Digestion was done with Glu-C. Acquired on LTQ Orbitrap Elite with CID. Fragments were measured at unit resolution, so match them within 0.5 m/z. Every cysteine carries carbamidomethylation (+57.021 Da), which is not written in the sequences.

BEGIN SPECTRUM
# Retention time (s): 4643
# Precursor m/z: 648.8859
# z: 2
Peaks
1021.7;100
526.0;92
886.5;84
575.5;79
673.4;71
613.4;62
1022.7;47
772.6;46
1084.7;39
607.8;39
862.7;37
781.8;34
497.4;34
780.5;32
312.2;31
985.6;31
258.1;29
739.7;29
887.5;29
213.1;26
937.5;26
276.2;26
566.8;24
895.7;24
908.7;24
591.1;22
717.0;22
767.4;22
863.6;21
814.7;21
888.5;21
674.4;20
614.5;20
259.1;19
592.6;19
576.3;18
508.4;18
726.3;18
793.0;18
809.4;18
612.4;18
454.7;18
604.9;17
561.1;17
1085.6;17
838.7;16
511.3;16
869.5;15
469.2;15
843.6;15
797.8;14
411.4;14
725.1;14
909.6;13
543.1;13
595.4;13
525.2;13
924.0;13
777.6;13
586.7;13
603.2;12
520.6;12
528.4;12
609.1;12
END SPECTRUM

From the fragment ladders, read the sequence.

Precursor m/z 648.8859, charge 2+, neutral mass 1295.757 Da.

y fragments, read from the C-terminus, starting with one water and one proton (19.018):
y2 276.2: +257.2 = possibly A + W, or C(+57.02) + P, or E + K/Q, or R + T (order not shown)
y 673.4: +397.2 = a stretch of undetermined residues
y 772.6: +99.2 = V
y 886.5: +113.9 = N
y 985.6: +99.1 = V
y 1084.7: +99.1 = V
Subtract the last y ion from the whole peptide (MH+): 212.1 = possibly D + P, or L/I + V (order not shown)

b series (read from the N-terminus; start 1.007, a proton):
b2 213.1: +212.1 = possibly D + P, or L/I + V (order not shown)
b3 312.2: +99.1 = V
b4 411.4: +99.2 = V
b 780.5: +369.1 = a stretch of undetermined residues
b 908.7: +128.2 = K/Q
b 1021.7: +113.0 = L/I
The last b ion falls 257.1 short of MH+ minus water, which corresponds to possibly A + W, or C(+57.02) + P, or E + K/Q, or R + T (order not shown)

Between the cleavages of b 780.5 and y 673.4, by the precursor mass: 156.1 = R

Sequence with mass gaps: [gap 212.1]VVNVR(K/Q)L[gap 257.2]. Mass does not tell L from I, so L stands for either.

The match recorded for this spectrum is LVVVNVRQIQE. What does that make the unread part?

LV accounts for the 212.1 gap (calc. 212.152).
QE accounts for the 257.2 gap (calc. 257.101).
Its calculated mass is 1295.756 Da, and the precursor gives 1295.757.

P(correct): 99%
Identified fragments: 213.1 (b2), 276.2 (y2), 312.2 (b3), 411.4 (b4), 508.4 (b5-NH3), 543.1 (y9++), 575.5 (b10++), 592.6 (y10++), 673.4 (y5), 674.4 (y5 isotope), 772.6 (y6), 780.5 (b7), 869.5 (y7-NH3), 886.5 (y7), 887.5 (y7 isotope), 908.7 (b8), 909.6 (b8 isotope), 985.6 (y8), 1021.7 (b9), 1022.7 (b9 isotope), 1084.7 (y9), 1085.6 (y9 isotope)